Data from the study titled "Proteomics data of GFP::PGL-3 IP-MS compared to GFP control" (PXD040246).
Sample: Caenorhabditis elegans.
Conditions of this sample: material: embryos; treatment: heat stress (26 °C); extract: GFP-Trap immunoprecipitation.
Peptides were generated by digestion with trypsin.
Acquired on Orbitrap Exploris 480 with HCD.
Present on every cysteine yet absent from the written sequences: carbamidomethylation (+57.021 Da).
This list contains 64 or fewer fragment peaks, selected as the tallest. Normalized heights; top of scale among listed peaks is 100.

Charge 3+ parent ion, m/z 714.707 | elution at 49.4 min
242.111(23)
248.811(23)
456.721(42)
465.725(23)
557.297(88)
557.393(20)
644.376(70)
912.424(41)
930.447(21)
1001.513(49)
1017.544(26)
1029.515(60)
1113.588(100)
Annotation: {"y6": 644.376, "y11": 1113.588, "y11++": 557.297, "b8": 930.447, "b8++": 465.725, "b9": 1029.515, "b8-H2O": 912.424, "b8-H2O++": 456.721, "a9": 1001.513, "internal PSG": 242.111}
What it could be:
- CNRPTTISVPSGIDPVGMLK, probability 60%
Measured neutral mass: 2141.099 Da